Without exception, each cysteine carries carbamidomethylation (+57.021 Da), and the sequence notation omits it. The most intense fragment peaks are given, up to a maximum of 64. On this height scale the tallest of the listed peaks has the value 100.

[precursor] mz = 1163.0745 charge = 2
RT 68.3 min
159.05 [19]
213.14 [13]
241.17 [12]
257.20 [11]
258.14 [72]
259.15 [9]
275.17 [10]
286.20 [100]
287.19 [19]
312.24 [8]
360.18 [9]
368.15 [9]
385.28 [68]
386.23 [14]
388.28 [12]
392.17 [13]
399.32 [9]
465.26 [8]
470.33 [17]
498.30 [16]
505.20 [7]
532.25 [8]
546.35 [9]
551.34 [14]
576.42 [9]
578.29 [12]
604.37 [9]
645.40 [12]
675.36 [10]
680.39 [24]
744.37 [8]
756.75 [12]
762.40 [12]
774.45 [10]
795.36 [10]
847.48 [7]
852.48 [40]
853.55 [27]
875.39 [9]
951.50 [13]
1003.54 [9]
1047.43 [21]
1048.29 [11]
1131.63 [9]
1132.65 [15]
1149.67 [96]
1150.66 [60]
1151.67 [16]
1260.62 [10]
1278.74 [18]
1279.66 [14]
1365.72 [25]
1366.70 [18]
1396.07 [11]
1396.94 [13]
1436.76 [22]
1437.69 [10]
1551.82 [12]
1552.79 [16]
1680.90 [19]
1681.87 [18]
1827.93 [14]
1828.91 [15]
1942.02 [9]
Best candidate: WVVLFEDASEPTVGDEYLQK (near certain, 99%)
Theoretical neutral mass: 2324.1212 Da | Explained intensity: 74% | Bonds covered: 16 of 19 | Species: Trypanosoma brucei | Observed mass: 2324.134 Da
Labelled peaks:
y2 275.17
y3 388.28
y4 551.34
y5 680.39
y6 795.36
y7 852.48
y8 951.50
y10 1149.67
y11 1278.74
y12 1365.72
y13 1436.76
y14 1551.82
y15 1680.90
y16 1827.93
b2 286.20
b3 385.28
b4 498.30
b5 645.40
b6 774.45
b9 1047.43
y2-18 257.20
y10-18 1131.63
y10-17 1132.65
y11-18 1260.62
a2 258.14
a4 470.33
b3 M+1 386.23
y7 M+1 853.55
b9 M+1 1048.29
y10 M+1 1150.66
y11 M+1 1279.66
y12 M+1 1366.70
y13 M+1 1437.69
y15 M+1 1681.87
y16 M+1 1828.91

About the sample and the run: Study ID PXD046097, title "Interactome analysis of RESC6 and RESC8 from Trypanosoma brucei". Species: Trypanosoma brucei. The sample: strain: procyclic form 29-13; material: mitochondrial extract; extract: streptavidin pulldown of biotinylated proteins; genotype: RESC8-TurboID, RESC14 RNAi. Digestion protease: trypsin. Spectra were acquired by HCD fragmentation; the instrument was Orbitrap Fusion Lumos. Fragment tolerance: 0.5 m/z.